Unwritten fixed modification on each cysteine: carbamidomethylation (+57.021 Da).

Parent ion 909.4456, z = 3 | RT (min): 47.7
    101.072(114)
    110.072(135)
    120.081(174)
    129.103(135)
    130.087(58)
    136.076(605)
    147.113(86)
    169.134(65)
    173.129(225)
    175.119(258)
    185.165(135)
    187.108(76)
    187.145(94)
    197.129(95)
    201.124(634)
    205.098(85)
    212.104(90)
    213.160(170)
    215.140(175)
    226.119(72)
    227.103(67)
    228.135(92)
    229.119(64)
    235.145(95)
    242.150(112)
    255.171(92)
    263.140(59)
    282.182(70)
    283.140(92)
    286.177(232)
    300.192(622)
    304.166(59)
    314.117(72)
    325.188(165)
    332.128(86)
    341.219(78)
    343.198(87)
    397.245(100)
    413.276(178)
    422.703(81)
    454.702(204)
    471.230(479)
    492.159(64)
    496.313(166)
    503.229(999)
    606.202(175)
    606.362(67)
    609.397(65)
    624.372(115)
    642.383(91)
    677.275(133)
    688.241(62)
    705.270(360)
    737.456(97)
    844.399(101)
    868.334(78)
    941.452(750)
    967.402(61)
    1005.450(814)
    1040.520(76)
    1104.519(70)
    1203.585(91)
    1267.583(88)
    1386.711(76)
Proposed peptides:
1) SLVLQTLPSM[+15.9949]CNVYVPPECSIM[+15.9949]R (good)
Formula: C116H192N30O37S4
Error: +7.4 ppm
Cleavages seen: 9 of 22
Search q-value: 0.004
Neutral mass: 2725.315 Da
Residues the ladder does not order: S1-L2, Q5-T6, L7-V13, P17-M22
Assigned peaks: y8++ (503.229), y8+ (1005.450), y8-CH4SO+ (941.452), b2+ (201.124), b3+ (300.192), Y immonium (136.076), y8-CH4SO++ (471.230), int. PSM[+15.9949]CNV (705.270), y1+ (175.119), a2+ (173.129), y7++ (454.702), b4+ (413.276), int. TL (215.140), int. PSM[+15.9949]CN (606.202), int. LV (213.160), int. LQT-H2O (325.188), int. LV-CO (185.165), b6-H2O+ (624.372), Q immonium (101.072), int. LQ (242.150), y7-CH4SO+ (844.399), b7-H2O+ (737.456), int. VY-CO (235.145), int. VP (197.129), int. TL-CO (187.145), b6+ (642.383), y10-CH4SO+ (1203.585), y10+ (1267.583), int. LQT (343.198), int. PSM[+15.9949] (332.128), y7-CH4SO++ (422.703), int. VLQ (341.219), y9-CH4SO+ (1040.520), int. PSM[+15.9949]-H2O (314.117), b3-H2O+ (282.182), y9+ (1104.519), int. PE (227.103), int. VP-CO (169.134), int. PSM[+15.9949]C (492.159), int. VY (263.140)

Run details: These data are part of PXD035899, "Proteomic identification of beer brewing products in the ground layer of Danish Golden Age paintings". Experimental condition: material: painting ground layer (canvas). Digestion of the proteins employed trypsin. Instrument used: Q Exactive HF. Fragmentation used: HCD.